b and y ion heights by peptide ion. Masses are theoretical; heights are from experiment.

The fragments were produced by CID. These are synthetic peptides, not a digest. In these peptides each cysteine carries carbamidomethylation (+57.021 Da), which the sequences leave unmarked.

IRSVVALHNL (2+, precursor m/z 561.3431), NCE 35
1) 246.145   3 y2
2) 270.192   2 b2
3) 383.204   13 y3
4) 438.774   33 b8^2
5) 456.293   1 b4
6) 496.288   100 y4
7) 504.801   14 y9^2
8) 555.361   4 b5
9) 626.398   8 b6
10) 739.482   33 b7
11) 852.494   2 y8
12) 876.541   10 b8

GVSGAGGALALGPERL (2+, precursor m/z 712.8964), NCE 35
1) 288.203   2 y2
2) 372.188   4 b5
3) 429.209   2 b6
4) 470.285   3 y9^2
5) 486.231   2 b7
6) 498.795   3 y10^2
7) 514.298   35 y4
8) 527.306   2 y11^2
9) 557.268   6 b8
10) 562.825   2 y12^2
11) 571.320   100 y5
12) 591.336   5 y13^2
13) 634.852   19 y14^2
14) 647.349   32 b15^2
15) 670.352   18 b9
16) 684.404   43 y6
17) 741.389   16 b10
18) 755.441   41 y7
19) 854.473   54 b11
20) 868.525   29 y8
21) 911.495   19 b12
22) 939.562   7 y9
23) 996.584   13 y10
24) 1053.605   21 y11
25) 1124.642   3 y12
26) 1137.590   2 b14
27) 1181.664   1 y13

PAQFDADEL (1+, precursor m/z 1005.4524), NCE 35
1) 297.156   7 b3
2) 444.224   14 b4
3) 559.251   42 b5
4) 562.235   2 y5
5) 630.288   21 b6
6) 709.304   14 y6
7) 745.315   93 b7
8) 837.362   9 y7
9) 874.358   100 b8
10) 908.400   2 y8

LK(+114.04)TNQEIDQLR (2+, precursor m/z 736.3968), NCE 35
1) 288.203   5 y2
2) 356.229   26 b2
3) 416.262   24 y3
4) 457.277   11 b3
5) 531.289   36 y4
6) 558.786   1 y9^2
7) 571.320   3 b4
8) 644.373   19 y5
9) 679.855   30 y10^2
10) 699.378   10 b5
11) 773.415   21 y6
12) 828.421   8 b6
13) 901.474   10 y7
14) 941.505   16 b7
15) 1015.517   24 y8
16) 1056.532   15 b8
17) 1116.564   100 y9
18) 1184.591   5 b9
19) 1297.675   10 b10

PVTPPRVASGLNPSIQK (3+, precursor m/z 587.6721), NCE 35
1) 197.128   5 b2
2) 298.176   4 b3
3) 507.783   9 y10^2
4) 538.317   2 b11^2
5) 572.340   5 y5
6) 683.894   3 y13^2
7) 686.383   3 y6
8) 687.380   1 b14^2
9) 732.420   37 y14^2
10) 782.944   100 y15^2
11) 832.478   8 y16^2
12) 943.521   2 y9

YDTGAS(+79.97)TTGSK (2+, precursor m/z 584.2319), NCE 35
1) 234.145   10 y2
2) 247.134   1 y5^2
3) 279.098   83 b2
4) 291.166   12 y3
5) 380.145   31 b3
6) 392.214   15 y4
7) 437.167   11 b4
8) 445.187   98 y9^2
9) 493.262   13 y5
10) 502.700   13 y10^2
11) 508.204   25 b5
12) 660.260   43 y6
13) 731.297   10 y7
14) 788.319   45 y8
15) 877.298   3 b8
16) 889.366   100 y9
17) 1004.393   11 y10
18) 1021.351   7 b10

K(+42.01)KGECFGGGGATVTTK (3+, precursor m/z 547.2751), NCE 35
1) 243.140   2 b4^2
2) 248.160   7 y2
3) 275.166   1 y5^2
4) 299.208   5 b2
5) 310.684   2 y6^2
6) 323.155   5 b5^2
7) 339.195   2 y7^2
8) 349.208   26 y3
9) 356.229   2 b3
10) 367.706   12 y8^2
11) 396.689   73 b6^2
12) 424.727   1 y10^2
13) 425.200   100 b7^2
14) 448.277   18 y4
15) 453.711   60 b8^2
16) 482.221   64 b9^2
17) 485.272   8 b4
18) 498.261   25 y11^2
19) 510.732   42 b10^2
20) 549.324   2 y5
21) 578.277   7 y12^2
22) 596.774   17 b12^2
23) 620.361   29 y6
24) 642.798   1 y13^2
25) 645.302   22 b5
26) 646.309   17 b13^2
27) 671.309   6 y14^2
28) 677.383   57 y7
29) 696.832   11 b14^2
30) 734.404   58 y8
31) 735.356   15 y15^2
32) 747.356   7 b15^2
33) 791.426   75 y9
34) 792.371   60 b6
35) 848.447   70 y10
36) 849.392   45 b7
37) 906.414   8 b8
38) 963.435   3 b9
39) 995.516   4 y11

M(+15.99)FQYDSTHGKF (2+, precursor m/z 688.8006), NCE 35
1) 294.181   21 y2
2) 295.111   23 b2
3) 351.203   16 y3
4) 396.188   3 y7^2
5) 423.170   21 b3
6) 477.719   3 y8^2
7) 488.262   17 y4
8) 513.703   3 b8^2
9) 541.749   11 y9^2
10) 542.214   19 b9^2
11) 586.233   13 b4
12) 589.309   11 y5
13) 606.261   73 b10^2
14) 615.283   21 y10^2
15) 676.341   26 y6
16) 701.260   11 b5
17) 788.292   3 b6
18) 791.368   17 y7
19) 889.340   3 b7
20) 954.432   43 y8
21) 1026.399   19 b8
22) 1082.490   100 y9
23) 1083.420   43 b9
24) 1211.515   1 b10
25) 1229.559   3 y10

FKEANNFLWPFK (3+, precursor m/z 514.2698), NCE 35
1) 289.160   7 y4^2
2) 345.702   11 y5^2
3) 352.672   7 b6^2
4) 391.234   32 y3
5) 419.237   11 y6^2
6) 426.206   32 b7^2
7) 476.250   8 b4
8) 482.748   33 b8^2
9) 575.788   17 b9^2
10) 577.313   100 y4
11) 590.293   3 b5
12) 624.314   2 b10^2
13) 633.319   2 y10^2
14) 690.397   31 y5
15) 697.367   3 y11^2
16) 704.336   10 b6
17) 837.466   5 y6
18) 851.405   21 b7
19) 964.489   5 b8

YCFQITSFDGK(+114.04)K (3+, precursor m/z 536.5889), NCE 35
1) 223.640   3 y3^2
2) 281.153   4 y4^2
3) 324.101   29 b2
4) 354.687   22 y5^2
5) 389.251   26 y2
6) 398.203   59 y6^2
7) 446.272   54 y3
8) 448.727   45 y7^2
9) 471.170   10 b3
10) 505.269   11 y8^2
11) 561.299   100 y4
12) 569.299   6 y9^2
13) 599.228   36 b4
14) 642.833   50 y10^2
15) 708.367   64 y5
16) 712.312   61 b5
17) 722.848   60 y11^2
18) 731.327   9 b11^2
19) 795.400   73 y6
20) 813.360   26 b6
21) 896.447   17 y7
22) 900.392   8 b7
23) 1009.531   3 y8
24) 1162.487   2 b9

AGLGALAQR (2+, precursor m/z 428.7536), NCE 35
1) 175.119   10 y1
2) 242.150   18 b3
3) 299.171   13 b4
4) 303.178   24 y2
5) 364.724   71 y7^2
6) 370.208   46 b5
7) 374.215   87 y3
8) 393.235   12 y8^2
9) 483.293   44 b6
10) 487.299   81 y4
11) 554.330   13 b7
12) 558.336   32 y5
13) 615.357   100 y6
14) 682.388   10 b8
15) 728.441   3 y7
16) 785.463   1 y8

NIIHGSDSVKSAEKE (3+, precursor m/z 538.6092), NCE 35
1) 228.134   7 b2
2) 276.155   7 y2
3) 282.137   4 y5^2
4) 311.669   1 b6^2
5) 341.218   5 b3
6) 346.185   3 y6^2
7) 369.182   2 b7^2
8) 395.719   2 y7^2
9) 405.198   3 y3
10) 412.698   1 b8^2
11) 439.235   18 y8^2
12) 462.233   3 b9^2
13) 476.235   4 y4
14) 478.277   9 b4
15) 526.280   25 b10^2
16) 563.267   14 y5
17) 568.775   16 y11^2
18) 569.796   10 b11^2
19) 605.315   5 b12^2
20) 622.331   9 b6
21) 637.305   36 y12^2
22) 669.836   13 b13^2
23) 691.362   7 y6
24) 693.847   100 y13^2
25) 733.884   32 b14^2
26) 737.358   7 b7
27) 750.389   12 y14^2
28) 824.390   2 b8
29) 877.463   1 y8
30) 923.458   3 b9
31) 1136.543   2 y11

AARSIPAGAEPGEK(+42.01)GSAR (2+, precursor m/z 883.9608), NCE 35
1) 299.183   6 b3
2) 333.188   1 y3
3) 386.215   6 b4
4) 390.210   3 y4
5) 499.299   8 b5
6) 511.275   2 b11^2
7) 539.786   1 b12^2
8) 560.315   32 y5
9) 634.815   3 y13^2
10) 667.389   4 b7
11) 689.358   4 y6
12) 691.357   2 y14^2
13) 724.410   3 b8
14) 746.379   4 y7
15) 761.386   1 b16^2
16) 795.447   8 b9
17) 796.905   5 b17^2
18) 812.924   10 y16^2
19) 843.432   100 y8
20) 848.442   5 y17^2
21) 924.490   75 b10
22) 972.474   5 y9
23) 1021.543   2 b11
24) 1043.512   5 y10
25) 1078.564   4 b12
26) 1100.533   12 y11
27) 1171.570   5 y12
28) 1207.607   30 b13
29) 1268.623   55 y13
30) 1377.712   6 b14
31) 1381.707   7 y14
32) 1434.734   2 b15
33) 1468.739   14 y15
34) 1521.766   2 b16
35) 1592.803   6 b17